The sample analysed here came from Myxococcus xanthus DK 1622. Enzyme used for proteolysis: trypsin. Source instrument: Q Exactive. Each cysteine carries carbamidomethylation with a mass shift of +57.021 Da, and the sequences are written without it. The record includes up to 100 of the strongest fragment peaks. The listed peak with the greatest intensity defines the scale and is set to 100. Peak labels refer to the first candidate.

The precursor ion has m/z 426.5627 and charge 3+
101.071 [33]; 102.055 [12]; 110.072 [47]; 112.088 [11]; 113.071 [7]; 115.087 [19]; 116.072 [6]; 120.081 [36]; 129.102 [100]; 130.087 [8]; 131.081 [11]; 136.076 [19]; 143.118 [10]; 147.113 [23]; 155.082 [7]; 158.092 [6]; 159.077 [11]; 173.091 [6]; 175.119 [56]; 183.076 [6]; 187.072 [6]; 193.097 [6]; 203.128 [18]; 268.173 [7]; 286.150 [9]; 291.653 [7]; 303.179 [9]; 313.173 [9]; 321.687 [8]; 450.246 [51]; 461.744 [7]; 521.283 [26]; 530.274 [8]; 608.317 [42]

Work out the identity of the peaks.
y(1) +R	175.119
y(2) +Q	303.179
y(3) +F	450.246
y(4) +A	521.283
y(5) +S	608.317
y(1)-NH3	158.092
y(2)-NH3	286.150
b(2)-NH3	268.173
b(5)-NH3 2+	291.653
imm Q	101.071
imm E	102.055
imm R-NH3	112.088
imm F	120.081

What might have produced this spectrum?
KRQEGASAFQR
Match probability: 0.99

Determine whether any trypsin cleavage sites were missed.
The sequence shows 2: after K1 and R2.

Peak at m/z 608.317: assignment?
mz=608.317; ion=y(5); description=the last 5 residues (SAFQR), charge 1+